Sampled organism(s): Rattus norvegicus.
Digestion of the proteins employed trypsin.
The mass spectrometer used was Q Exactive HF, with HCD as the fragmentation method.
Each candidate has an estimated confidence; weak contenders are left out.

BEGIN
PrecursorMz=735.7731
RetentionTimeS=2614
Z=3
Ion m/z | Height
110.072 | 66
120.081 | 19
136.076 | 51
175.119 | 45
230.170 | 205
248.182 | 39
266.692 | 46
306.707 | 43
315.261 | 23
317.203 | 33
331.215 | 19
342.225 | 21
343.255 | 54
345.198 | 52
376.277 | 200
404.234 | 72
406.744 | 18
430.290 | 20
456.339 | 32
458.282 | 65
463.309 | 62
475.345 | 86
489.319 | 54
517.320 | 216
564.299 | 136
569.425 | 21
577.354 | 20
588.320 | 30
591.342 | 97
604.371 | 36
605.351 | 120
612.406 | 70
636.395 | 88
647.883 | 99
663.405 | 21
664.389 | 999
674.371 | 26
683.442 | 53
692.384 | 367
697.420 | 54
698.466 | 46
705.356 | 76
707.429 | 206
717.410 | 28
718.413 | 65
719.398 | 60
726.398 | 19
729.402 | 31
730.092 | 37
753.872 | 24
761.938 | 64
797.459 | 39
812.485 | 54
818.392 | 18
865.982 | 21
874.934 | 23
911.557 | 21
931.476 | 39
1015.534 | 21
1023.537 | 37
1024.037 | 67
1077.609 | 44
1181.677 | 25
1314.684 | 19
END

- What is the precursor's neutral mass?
  The expression (m/z − 1.00728) × 3 evaluates to 2204.297 Da.

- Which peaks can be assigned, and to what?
  y1 (376.277); y2 (475.345); y3 (612.406); y3++ (306.707); y4 (683.442); y4++ (342.225); y5 (812.485); y5++ (406.744); y6 (911.557); b8 (1181.677); b8++ (591.342); b9++ (647.883); b10++ (697.420); b11++ (761.938); b12++ (797.459); b13++ (865.982); b4-NH3 (726.398); precursor-NH3+++ (730.092); imm(H) (110.072); intact tag (230.170)

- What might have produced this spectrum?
  [TMT6plex]-VREEVPLELVEAHVK[TMT6plex]
Confidence: confident, 98%
Could also be: none

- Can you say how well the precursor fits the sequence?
  The calculated m/z equals 735.7718; accordingly, the error equals +1.8 ppm.

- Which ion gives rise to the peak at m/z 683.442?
  m/z 683.442 = y4; the last 4 residues (AHVK), charge 1+.

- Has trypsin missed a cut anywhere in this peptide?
  n = 1; after R2.

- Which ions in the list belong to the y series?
  y1, y2, y3, y4, y5 and y6.